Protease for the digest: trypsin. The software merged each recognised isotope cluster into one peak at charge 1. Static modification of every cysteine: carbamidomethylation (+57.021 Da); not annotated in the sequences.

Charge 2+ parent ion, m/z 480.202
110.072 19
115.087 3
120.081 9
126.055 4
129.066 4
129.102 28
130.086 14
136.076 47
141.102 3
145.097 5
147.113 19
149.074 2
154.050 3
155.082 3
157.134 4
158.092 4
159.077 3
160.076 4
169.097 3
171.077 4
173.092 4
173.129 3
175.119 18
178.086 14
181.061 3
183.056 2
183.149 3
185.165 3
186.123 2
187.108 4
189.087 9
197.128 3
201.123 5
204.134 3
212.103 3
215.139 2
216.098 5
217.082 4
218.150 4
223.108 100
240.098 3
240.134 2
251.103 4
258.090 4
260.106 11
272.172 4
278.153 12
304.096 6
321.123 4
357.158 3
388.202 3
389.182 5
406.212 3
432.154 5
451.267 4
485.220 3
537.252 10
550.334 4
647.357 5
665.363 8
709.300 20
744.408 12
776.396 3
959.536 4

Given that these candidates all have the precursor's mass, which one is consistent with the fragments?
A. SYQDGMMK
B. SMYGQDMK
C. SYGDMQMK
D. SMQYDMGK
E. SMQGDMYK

SYGDMQMK (C).

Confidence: confident
Ion assignments: 129.102 [y1-H2O+] | 130.086 [y1-NH3+] | 136.076 [imm Y] | 147.113 [y1+] | 223.108 [a2+] | 251.103 [b2+] | 260.106 [int(MQ)] | 278.153 [y2+] | 304.096 [int(GDM)] | 388.202 [y3-H2O+] | 389.182 [y3-NH3+] | 406.212 [y3+] | 432.154 [int(GDMQ)] | 537.252 [y4+] | 709.300 [y6+]